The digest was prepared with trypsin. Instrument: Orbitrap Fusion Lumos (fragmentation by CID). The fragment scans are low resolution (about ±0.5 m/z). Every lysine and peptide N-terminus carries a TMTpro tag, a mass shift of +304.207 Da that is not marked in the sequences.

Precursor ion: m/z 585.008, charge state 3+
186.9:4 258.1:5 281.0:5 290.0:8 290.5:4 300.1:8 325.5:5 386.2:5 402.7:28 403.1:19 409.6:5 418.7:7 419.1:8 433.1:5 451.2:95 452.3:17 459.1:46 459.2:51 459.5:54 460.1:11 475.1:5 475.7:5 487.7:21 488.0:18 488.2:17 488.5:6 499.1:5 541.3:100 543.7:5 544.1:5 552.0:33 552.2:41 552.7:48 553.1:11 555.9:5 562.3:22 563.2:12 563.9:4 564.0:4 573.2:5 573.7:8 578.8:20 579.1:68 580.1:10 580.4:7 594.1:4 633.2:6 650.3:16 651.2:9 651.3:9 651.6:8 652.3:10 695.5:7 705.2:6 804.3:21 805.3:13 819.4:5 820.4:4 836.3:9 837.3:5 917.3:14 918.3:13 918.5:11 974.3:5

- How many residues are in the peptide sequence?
  Length: 11 residues.

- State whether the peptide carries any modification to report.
  Negative.

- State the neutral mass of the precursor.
  By the relation M = (m/z − 1.00728) × 3, M is 1752.002 Da.

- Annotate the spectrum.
  451.2: y1
650.3: y3
836.3: y5
419.1: y5^2
475.1: y6^2
433.1: b1
705.2: b4
804.3: b5
402.7: b5^2
917.3: b6
459.5: b6^2
487.7: b7^2
552.7: b8^2
562.3: y2-NH3
651.6: b10^2 or y10-H2O^2
452.3: y1 M+1
651.2: y3 M+1
805.3: b5 M+1
837.3: y5 M+1

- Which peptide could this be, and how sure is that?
  1. QSANVLGEAQK - firm, 99%

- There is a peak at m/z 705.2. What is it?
  For m/z 705.2, the assignment is b4: the first 4 residues (QSAN), charge 1+.

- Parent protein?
  Immunoglobulin G-binding protein A (spa, P38507, Staphylococcus aureus), residues 74 to 84.

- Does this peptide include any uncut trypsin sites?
  Count: 0.

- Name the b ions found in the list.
  b1, b4, b5, b6, b7 and b8.